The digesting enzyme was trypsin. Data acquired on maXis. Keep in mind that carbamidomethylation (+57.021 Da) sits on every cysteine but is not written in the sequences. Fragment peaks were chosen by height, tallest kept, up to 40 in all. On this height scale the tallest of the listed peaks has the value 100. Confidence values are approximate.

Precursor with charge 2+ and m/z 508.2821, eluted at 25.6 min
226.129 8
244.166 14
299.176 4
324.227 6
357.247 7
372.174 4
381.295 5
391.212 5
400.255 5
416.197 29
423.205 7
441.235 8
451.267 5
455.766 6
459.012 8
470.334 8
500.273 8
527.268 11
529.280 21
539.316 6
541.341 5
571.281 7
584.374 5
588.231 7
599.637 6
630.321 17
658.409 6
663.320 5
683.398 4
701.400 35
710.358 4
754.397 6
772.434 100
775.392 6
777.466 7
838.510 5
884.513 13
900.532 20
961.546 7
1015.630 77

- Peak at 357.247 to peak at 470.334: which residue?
  The residue mass of leucine or isoleucine (L/I) is 113.084, which matches the gap of 113.087.

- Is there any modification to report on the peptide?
  No, none.

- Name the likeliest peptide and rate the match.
  DKAACLLPK
Chance of being right: 99%
Also possible: none close

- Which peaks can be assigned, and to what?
  244.166 (y2), 324.227 (int LLP), 357.247 (y3), 416.197 (int AACL), 470.334 (y4), 701.400 (y6), 754.397 (b7-H2O), 772.434 (y7), 900.532 (y8)

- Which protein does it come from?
  Albumin (ALB, P02768), residues 197 to 205.